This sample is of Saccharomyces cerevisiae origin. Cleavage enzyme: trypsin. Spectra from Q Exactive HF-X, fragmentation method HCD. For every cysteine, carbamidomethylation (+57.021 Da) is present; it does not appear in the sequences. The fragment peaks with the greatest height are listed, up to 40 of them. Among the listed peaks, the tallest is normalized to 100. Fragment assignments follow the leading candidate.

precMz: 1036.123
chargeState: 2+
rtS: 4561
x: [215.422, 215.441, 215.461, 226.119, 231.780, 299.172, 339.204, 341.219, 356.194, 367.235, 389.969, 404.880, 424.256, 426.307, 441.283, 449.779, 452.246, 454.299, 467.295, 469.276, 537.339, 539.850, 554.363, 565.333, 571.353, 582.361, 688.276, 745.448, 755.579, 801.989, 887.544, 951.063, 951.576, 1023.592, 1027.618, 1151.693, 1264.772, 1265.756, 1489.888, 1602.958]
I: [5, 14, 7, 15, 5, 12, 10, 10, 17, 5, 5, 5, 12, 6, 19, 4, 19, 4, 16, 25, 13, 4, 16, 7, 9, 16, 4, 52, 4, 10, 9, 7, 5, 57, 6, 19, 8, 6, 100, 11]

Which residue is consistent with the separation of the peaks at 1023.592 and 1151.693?
The gap comes to 128.101. The residue that fits is lysine (K), residue mass 128.095.

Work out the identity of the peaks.
571.353 [y5], 1023.592 [y9], 1151.693 [y10 +K], 1264.772 [y11 +L], 1489.888 [y13 +PQ], 745.448 [y13 2+], 1602.958 [y14 +L], 801.989 [y14 2+], 951.063 [y17 2+ +QGL], 299.172 [b3 +GIQ], 356.194 [b4 +G], 469.276 [b5 +L], 582.361 [b6 +L], 452.246 [b5-NH3], 565.333 [b6-NH3], 441.283 [a5], 554.363 [a6], 1027.618 [precursor-NH3 2+], 226.119 [int(PQ)], 339.204 [int(LPQ)], 467.295 [int(PQLK)]

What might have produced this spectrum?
{"GIQGLLPQLKPIQNPVSLR": 0.99}

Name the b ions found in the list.
b3, b4, b5 and b6.